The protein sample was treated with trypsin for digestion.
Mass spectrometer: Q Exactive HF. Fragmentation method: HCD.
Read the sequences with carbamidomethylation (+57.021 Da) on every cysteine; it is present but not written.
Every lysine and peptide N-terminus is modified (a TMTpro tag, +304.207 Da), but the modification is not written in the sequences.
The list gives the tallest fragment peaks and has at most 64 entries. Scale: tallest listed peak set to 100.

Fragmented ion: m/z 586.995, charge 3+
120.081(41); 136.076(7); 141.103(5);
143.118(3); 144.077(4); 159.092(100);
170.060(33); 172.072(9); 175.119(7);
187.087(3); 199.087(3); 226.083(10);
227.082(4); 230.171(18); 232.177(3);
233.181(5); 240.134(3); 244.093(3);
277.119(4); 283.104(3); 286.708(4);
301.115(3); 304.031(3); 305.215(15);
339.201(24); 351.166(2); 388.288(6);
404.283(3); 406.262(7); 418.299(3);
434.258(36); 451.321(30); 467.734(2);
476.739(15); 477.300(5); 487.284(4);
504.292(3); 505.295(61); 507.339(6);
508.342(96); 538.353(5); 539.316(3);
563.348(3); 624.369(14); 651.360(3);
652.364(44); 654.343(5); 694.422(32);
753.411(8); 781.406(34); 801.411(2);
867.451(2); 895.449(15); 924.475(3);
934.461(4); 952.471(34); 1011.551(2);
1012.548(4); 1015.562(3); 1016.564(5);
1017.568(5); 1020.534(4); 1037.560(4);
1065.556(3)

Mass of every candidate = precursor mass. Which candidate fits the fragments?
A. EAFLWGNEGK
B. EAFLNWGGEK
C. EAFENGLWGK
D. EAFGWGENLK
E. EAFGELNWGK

C. The number of matched b and y ions is 5 for A, 5 for B, 10 for C, 6 for D and 7 for E.

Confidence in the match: 99%
Interpreted peaks: {"imm. W": 159.092, "y2": 508.342, "b2": 505.295, "b3": 652.364, "imm. F": 120.081, "b1": 434.258, "b4": 781.406, "b6": 952.471, "y3": 694.422, "y1": 451.321, "y3-NH3++": 339.201, "whole tag": 305.215, "b5": 895.449, "a3": 624.369, "internal-EN-H2O": 226.083, "internal-NG": 172.072, "a4": 753.411, "a1": 406.262, "a2": 477.300, "b6-H2O": 934.461, "a7": 1037.560, "internal-FE": 277.119, "b2-H2O": 487.284, "internal-NG-CO": 144.077, "internal-ENG-H2O": 283.104, "internal-EN": 244.093, "b7": 1065.556, "internal-ENG": 301.115, "a6": 924.475, "a5": 867.451}